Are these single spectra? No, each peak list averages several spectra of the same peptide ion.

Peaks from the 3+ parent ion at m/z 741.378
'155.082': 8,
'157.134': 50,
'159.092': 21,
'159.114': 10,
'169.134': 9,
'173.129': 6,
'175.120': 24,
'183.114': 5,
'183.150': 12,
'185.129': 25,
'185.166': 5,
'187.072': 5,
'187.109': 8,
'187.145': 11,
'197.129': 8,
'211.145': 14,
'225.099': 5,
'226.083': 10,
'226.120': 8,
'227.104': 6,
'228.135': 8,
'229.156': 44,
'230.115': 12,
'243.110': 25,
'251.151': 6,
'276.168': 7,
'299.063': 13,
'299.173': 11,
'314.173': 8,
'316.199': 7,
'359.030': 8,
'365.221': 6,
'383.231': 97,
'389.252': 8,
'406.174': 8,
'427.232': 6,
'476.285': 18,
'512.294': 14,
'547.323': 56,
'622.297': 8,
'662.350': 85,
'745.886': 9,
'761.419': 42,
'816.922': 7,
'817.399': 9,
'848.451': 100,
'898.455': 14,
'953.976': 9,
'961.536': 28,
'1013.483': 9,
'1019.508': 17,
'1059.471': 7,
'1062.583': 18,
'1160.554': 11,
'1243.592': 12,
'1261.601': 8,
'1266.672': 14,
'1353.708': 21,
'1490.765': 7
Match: ALNQYAAHSGFTLSVDASLTR (99%)
Mods: none; Calculated mass: 2221.1127 Da; Matched intensity: 66%; Bonds covered: 18 of 20; Protein's organism: Escherichia coli; Residues whose order the peaks leave open: A1-L2
Explained peaks: 157.134 -> a2, 159.114 -> int(SV-CO), 175.120 -> y1, 185.129 -> b2, 187.072 -> int(DA), 187.109 -> int(SV), 225.099 -> int(HS), 228.135 -> int(LN), 243.110 -> int(NQ), 276.168 -> y2, 299.173 -> b3, 389.252 -> y3, 406.174 -> int(NQY), 427.232 -> b4, 476.285 -> y4, 547.323 -> y5, 622.297 -> b12-H2O^2, 662.350 -> y6, 745.886 -> y14^2, 761.419 -> y7, 816.922 -> y16^2, 848.451 -> y8, 898.455 -> y17^2, 953.976 -> y18-NH3^2, 961.536 -> y9, 1013.483 -> b10, 1019.508 -> y19^2, 1062.583 -> y10, 1160.554 -> b11, 1243.592 -> b12-H2O, 1261.601 -> b12, 1266.672 -> y12, 1353.708 -> y13, 1490.765 -> y14

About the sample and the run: The biological source of the sample is Escherichia coli. Acquired with HCD fragmentation.